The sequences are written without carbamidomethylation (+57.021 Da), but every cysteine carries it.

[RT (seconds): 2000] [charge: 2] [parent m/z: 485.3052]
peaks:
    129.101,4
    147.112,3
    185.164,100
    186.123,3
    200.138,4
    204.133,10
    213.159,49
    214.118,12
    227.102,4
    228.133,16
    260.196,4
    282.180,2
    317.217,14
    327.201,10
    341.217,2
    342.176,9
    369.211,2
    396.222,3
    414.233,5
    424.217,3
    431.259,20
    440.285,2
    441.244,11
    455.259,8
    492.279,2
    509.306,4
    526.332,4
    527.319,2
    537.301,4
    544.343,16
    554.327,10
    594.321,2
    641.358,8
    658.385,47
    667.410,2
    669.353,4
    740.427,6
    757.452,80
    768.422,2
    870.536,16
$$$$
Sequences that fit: {"VLVNLNLGK": 0.99}
Mods: none
Elemental formula: C44H80N12O12
Calculated mass: 968.6019 Da
Precursor error: -6.2 ppm
Matched intensity: 90%
Bonds covered: 8 of 8
Protein: Xanthine dehydrogenase, molybdenum binding subunit apoprotein (Fjoh_4200, A5FC64)
Organism: Flavobacterium johnsoniae
Measured neutral mass: 968.596 Da
Identified fragments: 185.164 -> a2+, 757.452 -> y7+, 213.159 -> b2+, 658.385 -> y6+, 431.259 -> y4+, 228.133 -> int. NL, 870.536 -> y8+, 544.343 -> y5+, 317.217 -> y3+, 214.118 -> int. VN, 441.244 -> int. VNLN, 327.201 -> int. LVN, 204.133 -> y2+, 342.176 -> int. NLN, 455.259 -> int. NLNL, 641.358 -> y6-NH3+, 740.427 -> y7-NH3+, 414.233 -> y4-NH3+, 200.138 -> int. NL-CO, 129.101 -> y1-H2O+, 147.112 -> y1+, 186.123 -> y2-H2O+, 341.217 -> int. LNL, 440.285 -> int. LVNL, 527.319 -> y5-NH3+

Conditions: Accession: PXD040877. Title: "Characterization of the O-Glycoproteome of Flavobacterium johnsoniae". Taxon: Flavobacterium johnsoniae UW101. Sample details: strain: UW101; material: soluble fraction; extract: SDS-PAGE gel bands, trypsin digest. Protease for the digest: trypsin. The data come from Orbitrap Fusion Lumos.